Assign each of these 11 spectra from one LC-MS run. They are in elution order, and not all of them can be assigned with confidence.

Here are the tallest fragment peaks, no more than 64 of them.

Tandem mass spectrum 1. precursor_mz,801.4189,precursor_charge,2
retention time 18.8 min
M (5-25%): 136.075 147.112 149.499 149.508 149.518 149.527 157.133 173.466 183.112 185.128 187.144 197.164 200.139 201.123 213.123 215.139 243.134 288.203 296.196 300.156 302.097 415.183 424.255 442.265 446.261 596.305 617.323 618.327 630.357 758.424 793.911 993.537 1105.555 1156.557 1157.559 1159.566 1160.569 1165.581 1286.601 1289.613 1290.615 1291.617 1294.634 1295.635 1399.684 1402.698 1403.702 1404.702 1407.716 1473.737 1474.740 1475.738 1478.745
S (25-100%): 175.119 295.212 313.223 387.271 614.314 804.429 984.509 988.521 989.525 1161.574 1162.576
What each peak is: y1+ 147.112, y4+ 446.261, y11+ 1160.569, y12+ 1289.613, y13+ 1402.698, y14+ 1473.737, b2+ 200.139, b3+ 313.223, b4+ 442.265, b2-NH3+ 183.112, b3-H2O+ 295.212, b3-NH3+ 296.196, b4-H2O+ 424.255, y11+ isotope 1161.574, y11+ 2nd isotope 1162.576, y12+ isotope 1290.615, y12+ 2nd isotope 1291.617, y13+ isotope 1403.702, y13+ 2nd isotope 1404.702, y14+ isotope 1474.740, y14+ 2nd isotope 1475.738
Likeliest peptide: KALEGIANC[+57.0215]QAEGLK (90%)
Modifications: carbamidomethylation on C9; Monoisotopic mass: 1600.8243 Da; Precursor error: -0.7 ppm; Observed mass: 1600.823 Da

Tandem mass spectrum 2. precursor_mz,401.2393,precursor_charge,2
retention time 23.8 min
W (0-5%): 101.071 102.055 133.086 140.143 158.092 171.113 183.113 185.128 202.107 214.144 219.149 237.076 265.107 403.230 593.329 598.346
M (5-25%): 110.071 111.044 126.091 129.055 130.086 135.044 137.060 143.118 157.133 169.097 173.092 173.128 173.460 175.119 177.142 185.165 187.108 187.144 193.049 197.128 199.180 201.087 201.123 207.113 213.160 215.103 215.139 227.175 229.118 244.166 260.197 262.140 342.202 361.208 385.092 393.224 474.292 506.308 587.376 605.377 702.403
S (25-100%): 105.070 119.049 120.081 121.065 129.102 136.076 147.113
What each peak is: y1+ 147.113, y2+ 262.140, y3+ 361.208, y4+ 474.292, y5+ 587.376, y6+ 702.403, b2+ 215.103, y1-H2O+ 129.102, y1-NH3+ 130.086, a2+ 187.108
Likeliest peptide: VDILVDK (30%); else VDLLVDK (30%); else DILVVDK (25%)
Observed mass: 800.464 Da

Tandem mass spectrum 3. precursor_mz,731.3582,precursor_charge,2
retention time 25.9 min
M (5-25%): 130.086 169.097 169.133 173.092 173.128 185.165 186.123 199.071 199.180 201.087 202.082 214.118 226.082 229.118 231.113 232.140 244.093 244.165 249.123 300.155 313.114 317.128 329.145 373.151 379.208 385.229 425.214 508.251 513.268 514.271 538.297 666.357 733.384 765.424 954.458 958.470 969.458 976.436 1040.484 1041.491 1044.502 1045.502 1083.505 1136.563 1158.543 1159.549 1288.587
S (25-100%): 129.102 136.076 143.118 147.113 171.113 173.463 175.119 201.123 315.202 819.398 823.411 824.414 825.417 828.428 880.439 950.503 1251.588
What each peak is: y1+ 175.119, y8+ 969.458, y9+ 1083.505, b3+ 379.208, Imm-Y 136.076
Likeliest peptide: IQHNIMAMNAYR (35%)
Observed mass: 1460.702 Da

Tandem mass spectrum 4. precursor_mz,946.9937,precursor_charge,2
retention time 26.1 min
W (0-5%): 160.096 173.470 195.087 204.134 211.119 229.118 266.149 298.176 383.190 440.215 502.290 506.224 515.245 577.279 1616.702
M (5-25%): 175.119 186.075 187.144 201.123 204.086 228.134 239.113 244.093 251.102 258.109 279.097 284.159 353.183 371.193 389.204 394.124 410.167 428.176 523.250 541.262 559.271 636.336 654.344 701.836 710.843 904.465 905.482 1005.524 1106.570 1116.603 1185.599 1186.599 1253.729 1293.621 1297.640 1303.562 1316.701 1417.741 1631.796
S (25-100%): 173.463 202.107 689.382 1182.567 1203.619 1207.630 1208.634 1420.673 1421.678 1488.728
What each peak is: y7+ 689.382, y9+ 904.465, y10+ 1005.524, y11+ 1106.570, y12+ 1203.619, y13+ 1316.701, y14+ 1417.741, b2+ 201.123, b4+ 389.204, b6+ 577.279, y12-H2O+ 1185.599, b3-H2O+ 284.159, b4-H2O+ 371.193, b6-H2O+ 559.271, b12-H2O+ 1186.599, internal PTTSQ 515.245
Likeliest peptide: LSTSSTLPTTSQPSTGTVK (99%)
Modifications: none; Monoisotopic mass: 1891.9739 Da; Precursor error: -0.5 ppm; Observed mass: 1891.973 Da

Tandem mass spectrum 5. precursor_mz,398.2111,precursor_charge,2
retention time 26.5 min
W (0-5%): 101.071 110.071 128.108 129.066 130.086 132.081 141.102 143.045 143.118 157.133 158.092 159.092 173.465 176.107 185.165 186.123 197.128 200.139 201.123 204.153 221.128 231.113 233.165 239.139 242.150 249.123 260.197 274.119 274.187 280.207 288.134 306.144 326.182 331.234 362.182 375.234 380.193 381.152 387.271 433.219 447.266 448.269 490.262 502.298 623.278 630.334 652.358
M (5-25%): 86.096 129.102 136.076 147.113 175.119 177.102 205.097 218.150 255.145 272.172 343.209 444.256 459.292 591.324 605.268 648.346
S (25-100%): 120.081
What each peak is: y1+ 175.119, y2+ 272.172, y3+ 343.209, y4+ 444.256, y5+ 591.324, y6+ 648.346, b2+ 205.097, y1-NH3+ 158.092, y2-NH3+ 255.145, y3-NH3+ 326.182, y6-H2O+ 630.334, a2+ 177.102, internal FT-CO 221.128, internal FT-H2O 231.113, internal FT 249.123, internal GFT-H2O 288.134, internal GFT 306.144, Imm-F 120.081
Likeliest peptide: FGFTAPR (98%)
Modifications: none; Monoisotopic mass: 794.4075 Da; Precursor error: +0.2 ppm; Observed mass: 794.408 Da

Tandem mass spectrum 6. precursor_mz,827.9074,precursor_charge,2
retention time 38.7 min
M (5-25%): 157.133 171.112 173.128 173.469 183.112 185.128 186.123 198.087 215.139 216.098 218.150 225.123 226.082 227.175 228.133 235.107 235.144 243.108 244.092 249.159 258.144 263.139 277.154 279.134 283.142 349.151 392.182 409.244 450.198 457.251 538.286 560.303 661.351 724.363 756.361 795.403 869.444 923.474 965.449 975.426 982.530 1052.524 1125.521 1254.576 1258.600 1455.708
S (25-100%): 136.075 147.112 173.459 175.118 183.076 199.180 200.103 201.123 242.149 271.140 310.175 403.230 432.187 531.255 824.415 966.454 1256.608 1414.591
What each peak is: y1+ 147.112, y2+ 218.150, y6+ 560.303, y7+ 661.351, y8+ 824.415, y9+ 923.474, y2-NH3+ 201.123, b2-H2O+ 183.076, Imm-Y 136.075
Likeliest peptide: AEAQGFQVYTAAEAAK (65%)
Observed mass: 1653.800 Da
Likely co-fragmented peptide: TSRPENAIIYSNNEDFQVGQAK (3+), giving y4+ 403.230, b7+ 756.361, b8+ 869.444, b9+ 982.530

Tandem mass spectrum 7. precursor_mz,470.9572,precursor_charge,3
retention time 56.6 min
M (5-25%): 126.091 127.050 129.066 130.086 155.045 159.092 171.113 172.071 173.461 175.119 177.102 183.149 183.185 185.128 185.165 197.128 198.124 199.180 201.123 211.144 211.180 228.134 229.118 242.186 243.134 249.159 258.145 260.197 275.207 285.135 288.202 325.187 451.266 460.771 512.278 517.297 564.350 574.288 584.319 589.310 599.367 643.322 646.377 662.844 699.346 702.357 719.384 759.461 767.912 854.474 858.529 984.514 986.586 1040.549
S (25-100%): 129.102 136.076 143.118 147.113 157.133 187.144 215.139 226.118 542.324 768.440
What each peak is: y1+ 147.113, y2+ 275.207, y5+ 646.377, y6+ 759.461, y7+ 858.529, y8+ 986.586, y9++ 542.324, b2+ 215.139, y1-H2O+ 129.102, y1-NH3+ 130.086, b2-H2O+ 197.128, a2+ 187.144, internal PQV 325.187
Likeliest peptide: TLIPQVIEELKK (99%)
Modifications: none; Monoisotopic mass: 1409.8494 Da; Precursor error: +0.3 ppm; Observed mass: 1409.850 Da

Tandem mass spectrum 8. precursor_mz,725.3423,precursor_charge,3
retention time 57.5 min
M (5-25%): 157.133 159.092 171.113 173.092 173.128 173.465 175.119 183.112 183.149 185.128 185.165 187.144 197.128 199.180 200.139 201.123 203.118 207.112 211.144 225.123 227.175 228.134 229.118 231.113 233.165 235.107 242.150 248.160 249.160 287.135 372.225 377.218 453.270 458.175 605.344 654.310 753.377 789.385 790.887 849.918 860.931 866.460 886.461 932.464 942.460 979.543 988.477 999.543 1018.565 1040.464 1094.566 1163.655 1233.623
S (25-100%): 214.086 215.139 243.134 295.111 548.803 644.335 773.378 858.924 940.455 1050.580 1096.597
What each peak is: y2+ 248.160, y10+ 1094.566, y16++ 858.924, y17++ 940.455, b2+ 295.111, b3+ 458.175, y16-H2O++ 849.918, b2-CH4SO+ 231.113
Likeliest peptide: FM[+15.9949]YPETSAHTFDVAAELTK (45%)
Observed mass: 2173.005 Da

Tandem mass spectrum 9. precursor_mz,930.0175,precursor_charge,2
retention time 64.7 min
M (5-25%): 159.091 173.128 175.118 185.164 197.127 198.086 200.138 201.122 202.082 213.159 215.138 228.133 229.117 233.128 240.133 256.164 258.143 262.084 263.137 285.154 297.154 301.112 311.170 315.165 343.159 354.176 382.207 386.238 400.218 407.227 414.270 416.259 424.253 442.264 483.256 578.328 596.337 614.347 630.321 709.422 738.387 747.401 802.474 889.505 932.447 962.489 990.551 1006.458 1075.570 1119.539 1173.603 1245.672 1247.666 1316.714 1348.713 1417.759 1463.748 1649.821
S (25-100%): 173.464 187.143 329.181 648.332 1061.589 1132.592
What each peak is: none
Likeliest peptide: no reliable match
Observed mass: 1858.020 Da

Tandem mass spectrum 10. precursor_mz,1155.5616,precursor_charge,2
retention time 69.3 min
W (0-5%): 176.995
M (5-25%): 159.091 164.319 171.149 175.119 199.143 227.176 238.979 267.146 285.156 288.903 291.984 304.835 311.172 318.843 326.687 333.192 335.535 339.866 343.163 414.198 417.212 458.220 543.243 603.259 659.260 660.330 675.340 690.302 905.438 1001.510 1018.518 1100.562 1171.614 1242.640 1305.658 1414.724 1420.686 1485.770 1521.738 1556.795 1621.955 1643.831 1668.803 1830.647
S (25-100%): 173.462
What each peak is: y2+ 333.192, y5+ 675.340, y7+ 905.438, y8+ 1018.518, y11+ 1305.658, y12+ 1420.686, y13+ 1521.738, y14+ 1668.803, b2+ 199.143, y9-NH3+ 1100.562, a2+ 171.149, internal VAGG 285.156, Imm-W 159.091
Likeliest peptide: VVAGGEEFTDSTVITEDNLWK (90%)
Modifications: none; Monoisotopic mass: 2309.1063 Da; Precursor error: +1.0 ppm; Observed mass: 2309.109 Da

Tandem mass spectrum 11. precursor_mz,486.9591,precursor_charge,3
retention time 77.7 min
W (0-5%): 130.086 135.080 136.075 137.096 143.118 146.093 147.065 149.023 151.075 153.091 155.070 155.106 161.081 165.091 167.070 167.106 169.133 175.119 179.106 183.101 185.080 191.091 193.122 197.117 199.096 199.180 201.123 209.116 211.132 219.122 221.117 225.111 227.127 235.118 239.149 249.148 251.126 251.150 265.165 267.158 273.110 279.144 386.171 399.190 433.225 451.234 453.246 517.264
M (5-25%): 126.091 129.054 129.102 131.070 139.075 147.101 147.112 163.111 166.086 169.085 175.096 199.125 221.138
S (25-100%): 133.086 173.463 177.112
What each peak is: none
Likeliest peptide: none found
Observed mass: 1457.855 Da

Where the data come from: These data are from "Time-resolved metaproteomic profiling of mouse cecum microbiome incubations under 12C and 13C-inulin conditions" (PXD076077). The proteins had been digested by trypsin. Which instrument and fragmentation? Orbitrap Fusion and HCD.